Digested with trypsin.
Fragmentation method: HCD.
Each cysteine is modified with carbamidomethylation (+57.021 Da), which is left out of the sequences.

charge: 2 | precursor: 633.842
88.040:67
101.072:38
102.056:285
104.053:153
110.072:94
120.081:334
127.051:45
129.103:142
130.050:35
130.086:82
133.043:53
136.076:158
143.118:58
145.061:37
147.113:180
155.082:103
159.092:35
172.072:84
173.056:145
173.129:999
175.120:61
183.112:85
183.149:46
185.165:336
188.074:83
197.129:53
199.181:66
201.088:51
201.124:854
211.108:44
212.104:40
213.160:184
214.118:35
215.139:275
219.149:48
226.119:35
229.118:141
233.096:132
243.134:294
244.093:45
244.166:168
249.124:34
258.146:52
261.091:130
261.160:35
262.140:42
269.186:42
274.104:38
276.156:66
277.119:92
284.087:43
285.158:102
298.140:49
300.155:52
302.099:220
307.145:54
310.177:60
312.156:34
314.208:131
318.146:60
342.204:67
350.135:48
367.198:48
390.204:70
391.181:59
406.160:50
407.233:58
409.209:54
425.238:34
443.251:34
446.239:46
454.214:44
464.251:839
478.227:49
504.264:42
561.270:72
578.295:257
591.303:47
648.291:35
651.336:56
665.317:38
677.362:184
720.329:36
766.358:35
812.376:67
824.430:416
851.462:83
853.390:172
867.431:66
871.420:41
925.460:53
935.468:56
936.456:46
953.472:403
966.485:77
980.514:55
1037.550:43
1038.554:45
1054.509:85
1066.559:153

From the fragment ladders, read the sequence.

Precursor m/z 633.842 at 2+ works out to 1265.669 Da neutral mass.

From a start of water plus a proton (19.018), the y ions read from the C-terminal end:
y1 147.113: +128.095 = K
y2 310.177: +163.064 = Y
y3 367.198: +57.021 = G
y4 464.251: +97.053 = P
y5 578.295: +114.044 = N
y6 677.362: +99.067 = V
y7 824.430: +147.068 = F
y8 953.472: +129.042 = E
y9 1066.559: +113.087 = L/I
Gap from the last y ion to MH+: 200.12 = perhaps L/I + S, or T + V (order unknown)

b series, read from the N-terminus, beginning at a proton (1.007):
b2 201.124: +200.117 = perhaps L/I + S, or T + V (order unknown)
b3 314.208: +113.084 = L/I
b4 443.251: +129.043 = E

So far the sequence reads [200.117]LEFVNPGYK, with masses in place of the unread parts. I and L are not distinguished.

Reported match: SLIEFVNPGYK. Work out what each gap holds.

Gap 200.117 -> SL (200.116)
Calculated mass 1265.666 Da; observed 1265.669 Da.

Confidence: 99%
Peak identities:
Imm-E: 102.056
Imm-F: 120.081
y1-H2O: 129.103
y1-NH3: 130.086
Imm-Y: 136.076
y1: 147.113
internal PG: 155.082
a2: 173.129
b2-H2O: 183.112
b2: 201.124
internal NP: 212.104
internal VN: 214.118
internal IE-CO: 215.139
internal IE: 243.134
internal EF-CO: 249.124
internal EF: 277.119
y2: 310.177
b3: 314.208
internal PGY: 318.146
y3: 367.198
internal IEF: 390.204
b4-H2O: 425.238
b4: 443.251
y4-H2O: 446.239
y4: 464.251
y5-NH3: 561.270
y5: 578.295
y6: 677.362
y7: 824.430
y8-H2O: 935.468
y8-NH3: 936.456
y8: 953.472
y9: 1066.559